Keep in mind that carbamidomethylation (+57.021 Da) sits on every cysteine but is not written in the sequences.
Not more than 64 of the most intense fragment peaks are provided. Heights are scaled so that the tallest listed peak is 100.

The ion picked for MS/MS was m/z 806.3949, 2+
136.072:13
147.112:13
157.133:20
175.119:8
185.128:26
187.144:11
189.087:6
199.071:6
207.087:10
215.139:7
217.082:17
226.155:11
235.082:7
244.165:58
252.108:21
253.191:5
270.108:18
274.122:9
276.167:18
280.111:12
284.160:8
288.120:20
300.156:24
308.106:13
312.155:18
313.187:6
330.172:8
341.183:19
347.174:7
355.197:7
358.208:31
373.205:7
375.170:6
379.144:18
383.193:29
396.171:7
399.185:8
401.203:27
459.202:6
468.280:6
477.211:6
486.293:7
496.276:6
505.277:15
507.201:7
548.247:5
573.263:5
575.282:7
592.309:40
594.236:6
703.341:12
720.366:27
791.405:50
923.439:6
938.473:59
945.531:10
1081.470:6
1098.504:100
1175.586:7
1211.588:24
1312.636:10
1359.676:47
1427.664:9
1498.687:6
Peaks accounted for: 1098.504 y9 | 938.473 y8 | 244.165 y2 | 791.405 y7 | 592.309 y5 | 358.208 y3 | 383.193 b4-H2O | 720.366 y6 | 401.203 b4 | 185.128 b2 | 300.156 b3 | 1211.588 y10 | 157.133 a2 | 288.120 ADT internal | 341.183 y3-NH3 | 270.108 ADT-H2O internal | 379.144 CFA internal | 217.082 DT internal | 505.277 y4 | 147.112 y1 | 308.106 CF internal | 703.341 y6-NH3 | 280.111 CF-CO internal | 187.144 TL-CO internal | 226.155 y2-H2O | 1312.636 y11 | 274.122 LC internal | 1427.664 y12 | 507.201 CFAQ internal | 575.282 y5-NH3 | 215.139 TL internal | 347.174 FAQ internal | 373.205 a4 | 1081.470 y9-NH3 | 199.071 DT-H2O internal | 477.211 QSFN internal | 375.170 TLC internal | 189.087 DT-CO internal | 496.276 b5-H2O | 1498.687 y13
Assignment: LADTLCFAQSFNPK (0.99)
Modified residues: only the fixed ones
Molecular formula: C72H110N18O22S
Precursor mass error: -0.6 ppm
Explained intensity: 76%
Measured neutral mass: 1610.775 Da
Cleavage: one end was not made by the enzyme
Residues whose order the peaks leave open: none

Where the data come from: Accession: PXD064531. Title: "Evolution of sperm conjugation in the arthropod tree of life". Experimental condition: organism: Cuerna striata; material: spermatostyles (pooled from several males); extract: SDS-PAGE gel slice, in-gel tryptic digest; fraction: gel slice 2. The proteins were cleaved with trypsin. Measurements were performed with Orbitrap Fusion Lumos as the instrument.